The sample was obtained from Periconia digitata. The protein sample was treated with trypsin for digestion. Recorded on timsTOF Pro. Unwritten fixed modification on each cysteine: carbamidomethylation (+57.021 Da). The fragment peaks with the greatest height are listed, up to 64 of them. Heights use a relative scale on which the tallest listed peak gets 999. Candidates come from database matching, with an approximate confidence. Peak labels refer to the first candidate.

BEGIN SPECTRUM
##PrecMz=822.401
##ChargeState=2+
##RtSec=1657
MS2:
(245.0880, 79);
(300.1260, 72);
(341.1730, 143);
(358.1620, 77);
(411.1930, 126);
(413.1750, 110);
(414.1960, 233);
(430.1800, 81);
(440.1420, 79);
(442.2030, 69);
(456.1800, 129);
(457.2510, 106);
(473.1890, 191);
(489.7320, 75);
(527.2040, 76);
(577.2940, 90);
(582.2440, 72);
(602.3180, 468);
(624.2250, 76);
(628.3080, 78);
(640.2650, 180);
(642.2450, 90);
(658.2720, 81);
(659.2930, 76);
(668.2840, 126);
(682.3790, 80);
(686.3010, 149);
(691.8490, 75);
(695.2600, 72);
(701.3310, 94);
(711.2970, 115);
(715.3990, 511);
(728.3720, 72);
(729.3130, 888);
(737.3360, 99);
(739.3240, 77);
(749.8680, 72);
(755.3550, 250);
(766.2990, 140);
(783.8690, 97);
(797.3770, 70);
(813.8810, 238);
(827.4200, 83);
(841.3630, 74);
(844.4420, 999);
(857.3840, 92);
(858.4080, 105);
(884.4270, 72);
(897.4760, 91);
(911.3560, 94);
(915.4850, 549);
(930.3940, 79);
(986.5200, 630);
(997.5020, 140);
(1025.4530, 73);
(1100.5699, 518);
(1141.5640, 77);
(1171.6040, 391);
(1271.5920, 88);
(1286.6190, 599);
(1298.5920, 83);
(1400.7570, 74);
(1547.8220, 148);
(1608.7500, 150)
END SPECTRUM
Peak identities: y6 602.3180, y7 +L 715.3990, y8 +E 844.4420, y9 +A 915.4850, y10 +A 986.5200, y11 +N 1100.5699, y12 +A 1171.6040, y13 +D 1286.6190, b2 +[Carbamyl]-SN 245.0880, b4 +LD 473.1890, b6 +AN 658.2720, b7 +A 729.3130, b13 1298.5920, y8-NH3 827.4200, y9-H2O 897.4760, y12-H2O²⁺ 577.2940, y14-NH3²⁺ 691.8490, b4-NH3 456.1800, b5-NH3 527.2040, b6-H2O 640.2650, b7-H2O 711.2970, b10-NH3 1025.4530, p-NH3²⁺ 813.8810, NLDA internal 414.1960
Suggested sequence: [Carbamyl]-SNLDANAAELANAQAK
How sure: 60%